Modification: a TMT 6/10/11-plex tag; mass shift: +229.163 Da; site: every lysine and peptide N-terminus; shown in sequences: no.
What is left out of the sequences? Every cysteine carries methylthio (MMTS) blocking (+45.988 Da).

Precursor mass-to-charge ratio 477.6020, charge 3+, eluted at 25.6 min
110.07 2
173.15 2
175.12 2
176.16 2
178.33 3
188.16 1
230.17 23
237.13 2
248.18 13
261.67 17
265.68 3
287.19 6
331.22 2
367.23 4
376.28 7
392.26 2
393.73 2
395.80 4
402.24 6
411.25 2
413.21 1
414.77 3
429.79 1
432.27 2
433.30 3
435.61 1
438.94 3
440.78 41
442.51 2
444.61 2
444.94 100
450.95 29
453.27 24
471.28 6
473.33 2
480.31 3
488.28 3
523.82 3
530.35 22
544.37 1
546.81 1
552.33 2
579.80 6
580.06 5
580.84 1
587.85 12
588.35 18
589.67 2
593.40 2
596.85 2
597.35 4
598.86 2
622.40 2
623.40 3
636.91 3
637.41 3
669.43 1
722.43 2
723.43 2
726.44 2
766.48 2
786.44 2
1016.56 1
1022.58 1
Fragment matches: 376.28: y1 +K | 433.30: y2 +G | 530.35: y3 +P | 265.68: y3 2+ | 392.26: y5 2+ +PR | 440.78: y6 2+ +P | 287.19: b1 +G | 669.43: y4-NH3 | 766.48: y5-NH3 | 432.27: y6-NH3 2+ | 523.82: y8-H3PO4 2+ | 453.27: b3-H3PO4 | 402.24: b6-H3PO4 2+ | 444.94: parent-H3PO4 3+ | 230.17: cleaved tag
Proposed peptides:
- GPS(ph)PPRPGK - confident, 99%
Modifications: phosphorylation on S3 | Explained intensity: 56% | Cleavages seen: 6 of 8 | Stretches of unproven order: P2-S3, P5-R6

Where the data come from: The sample analysed here came from Mus musculus. Sample details: strain: C57BL/6J; material: quadriceps muscle; extract: TiO2 phosphopeptide enrichment (acetyl-lysine flow-through); sex: male; mixed groups: young, aged, aged + Corylin, pooled reference. For digestion, trypsin was used. Data acquired on Orbitrap Fusion Lumos.